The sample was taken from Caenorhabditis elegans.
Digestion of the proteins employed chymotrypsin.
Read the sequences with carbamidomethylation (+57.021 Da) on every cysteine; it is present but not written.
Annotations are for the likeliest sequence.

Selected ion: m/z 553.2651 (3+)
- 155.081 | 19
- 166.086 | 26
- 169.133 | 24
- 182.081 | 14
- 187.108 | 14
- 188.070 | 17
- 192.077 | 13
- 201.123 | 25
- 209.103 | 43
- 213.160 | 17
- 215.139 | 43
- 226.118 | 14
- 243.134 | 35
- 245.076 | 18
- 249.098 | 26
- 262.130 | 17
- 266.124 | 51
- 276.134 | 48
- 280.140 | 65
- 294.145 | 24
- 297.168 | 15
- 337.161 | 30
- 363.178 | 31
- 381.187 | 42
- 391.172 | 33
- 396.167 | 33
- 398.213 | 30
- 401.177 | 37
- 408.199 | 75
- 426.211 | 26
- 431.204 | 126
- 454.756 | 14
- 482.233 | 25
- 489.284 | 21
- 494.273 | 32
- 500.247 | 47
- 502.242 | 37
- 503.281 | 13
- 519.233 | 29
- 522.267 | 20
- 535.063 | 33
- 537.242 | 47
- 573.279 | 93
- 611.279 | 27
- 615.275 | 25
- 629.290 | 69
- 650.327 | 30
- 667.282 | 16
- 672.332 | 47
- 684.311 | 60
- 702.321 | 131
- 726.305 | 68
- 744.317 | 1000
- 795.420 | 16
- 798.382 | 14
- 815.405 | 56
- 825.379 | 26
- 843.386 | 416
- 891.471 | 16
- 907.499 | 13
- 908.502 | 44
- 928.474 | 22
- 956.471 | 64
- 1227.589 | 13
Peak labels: 166.086: y1 +F; 294.145: y2 +Q; 431.204: y3 +H; 502.242: y4 +A; 573.279: y5 +A; 702.321: y6 +E; 815.405: y7 +L; 401.177: b3 +ERD; 500.247: b4 +V; 629.290: b5 +E; 744.317: b6 +D; 843.386: b7 +V; 956.471: b8 +L; 1227.589: b11 +EAA; 276.134: y2-H2O; 684.311: y6-H2O; 798.382: y7-NH3; 482.233: b4-H2O; 611.279: b5-H2O; 726.305: b6-H2O; 825.379: b7-H2O; 928.474: a8; 209.103: int(AH); 213.160: int(VL); 215.139: int(LE-CO); 243.134: int(LE); 245.076: int(ED); 266.124: int(HQ); 280.140: int(AAH); 337.161: int(AHQ); 408.199: int(AAHQ)
Suggested sequence: ERDVEDVLEAAHQF, 0.99
Calculated mass: 1656.7744 Da
Precursor mass error: -0.5 ppm
Protein match: Isobutyryl-CoA dehydrogenase, mitochondrial (acdh-9, Q95YB2)
Protein's organism: Caenorhabditis elegans
Stretches of unproven order: E1-D3